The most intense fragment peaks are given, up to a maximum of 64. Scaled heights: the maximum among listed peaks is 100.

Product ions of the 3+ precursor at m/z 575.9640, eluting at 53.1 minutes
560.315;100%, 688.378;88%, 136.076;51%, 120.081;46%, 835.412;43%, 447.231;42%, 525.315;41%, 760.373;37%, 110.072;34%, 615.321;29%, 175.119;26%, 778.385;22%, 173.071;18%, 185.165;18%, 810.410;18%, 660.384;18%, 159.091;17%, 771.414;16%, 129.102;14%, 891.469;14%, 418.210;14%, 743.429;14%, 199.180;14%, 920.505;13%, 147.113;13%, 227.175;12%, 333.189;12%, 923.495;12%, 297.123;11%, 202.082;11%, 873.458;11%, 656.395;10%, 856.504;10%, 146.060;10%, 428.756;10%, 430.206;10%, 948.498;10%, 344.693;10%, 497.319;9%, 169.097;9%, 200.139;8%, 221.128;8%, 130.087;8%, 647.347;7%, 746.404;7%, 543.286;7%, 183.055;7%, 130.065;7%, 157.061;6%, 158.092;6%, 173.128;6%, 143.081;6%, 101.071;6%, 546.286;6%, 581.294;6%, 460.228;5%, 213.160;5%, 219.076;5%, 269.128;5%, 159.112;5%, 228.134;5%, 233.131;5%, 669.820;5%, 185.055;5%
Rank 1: RPLSAYM(+15.99)LW(+31.99)LNSAR (confidence 90%)
Modifications: oxidation on M7 and dioxidation on W9
Elemental formula: C76H120N22O22S
Monoisotopic mass: 1724.8668 Da
Share of listed intensity explained: 60%
Bonds covered: 8 of 13
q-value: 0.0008
Annotation: y1 at 175.119; y3 at 333.189; y4 at 447.231; y5 at 560.315; y6 at 778.385; y7 at 891.469; b5 at 525.315; b6 at 688.378; b6 2+ at 344.693; b7 at 835.412; b7 2+ at 418.210; b8 at 948.498; y1-NH3 at 158.092; y4-NH3 at 430.206; y5-NH3 at 543.286; y6-H2O at 760.373; y7-H2O at 873.458; b7-CH4SO at 771.414; a5 at 497.319; a6 at 660.384; a8 at 920.505; int. LN-CO at 200.139; int. NS at 202.082; int. LN at 228.134; immonium Y at 136.076; immonium W at 159.091

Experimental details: The biological material was derived from Drosophila melanogaster. Proteins were digested with trypsin. Setup: Q Exactive, HCD.